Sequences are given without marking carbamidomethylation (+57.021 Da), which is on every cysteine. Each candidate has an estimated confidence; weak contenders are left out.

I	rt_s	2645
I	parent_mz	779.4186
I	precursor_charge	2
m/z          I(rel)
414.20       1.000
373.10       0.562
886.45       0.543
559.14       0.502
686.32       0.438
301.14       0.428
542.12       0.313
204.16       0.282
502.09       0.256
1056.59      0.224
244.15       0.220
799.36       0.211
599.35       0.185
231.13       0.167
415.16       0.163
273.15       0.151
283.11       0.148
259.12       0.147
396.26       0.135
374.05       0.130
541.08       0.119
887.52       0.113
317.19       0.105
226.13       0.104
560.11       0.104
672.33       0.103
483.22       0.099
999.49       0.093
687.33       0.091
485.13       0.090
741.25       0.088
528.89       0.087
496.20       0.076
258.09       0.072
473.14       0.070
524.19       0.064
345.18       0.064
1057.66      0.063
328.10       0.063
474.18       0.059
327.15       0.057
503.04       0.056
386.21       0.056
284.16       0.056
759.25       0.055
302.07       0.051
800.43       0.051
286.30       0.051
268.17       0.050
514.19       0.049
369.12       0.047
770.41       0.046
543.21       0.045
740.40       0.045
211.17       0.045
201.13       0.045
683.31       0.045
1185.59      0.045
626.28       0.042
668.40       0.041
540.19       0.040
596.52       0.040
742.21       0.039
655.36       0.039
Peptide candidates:
* (-17.03)-QFNEGLSLSGKPLGK: 0.99
Mods: cyclisation to pyroglutamate on the N-terminus; Elemental formula: C70H112N18O22; Calculated mass: 1556.8199 Da; Share of listed intensity explained: 74%; Protein match: Bifunctional homocysteine S-methyltransferase/5,10-methylenetetrahydrofolate reductase (yitJ, O06745); Location: 441-455; Observed mass: 1556.823 Da; Residues the ladder does not order: Q1-F2, G10-K11, G14-K15
Interpreted peaks: 204.16 (y2); 317.19 (y3); 414.20 (y4); 599.35 (y6); 686.32 (y7); 799.36 (y8); 886.45 (y9); 999.49 (y10); 1056.59 (y11); 528.89 (y11^2); 1185.59 (y12); 259.12 (b2); 373.10 (b3); 502.09 (b4); 559.14 (b5); 672.33 (b6); 759.25 (b7); 396.26 (y4-H2O); 668.40 (y7-H2O); 485.13 (b4-NH3); 541.08 (b5-H2O); 542.12 (b5-NH3); 741.25 (b7-H2O); 231.13 (a2); 345.18 (a3); 770.41 (precursor-H2O^2); 374.05 (b3 isotope); 415.16 (y4 isotope); 503.04 (b4 isotope); 543.21 (b5-NH3 isotope); 560.11 (b5 isotope); 687.33 (y7 isotope); 800.43 (y8 isotope); 887.52 (y9 isotope); 1057.66 (y11 isotope)

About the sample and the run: The specimen is from Bacillus subtilis subsp. subtilis NCIB 3610 = ATCC 6051 = DSM 10. Sample details: strain: NCIB 3610; material: pellicle biofilm cells; time: 32 h. enzyme=trypsin. Acquired with HCD fragmentation. MS2 resolution: low (0.5 m/z tolerance).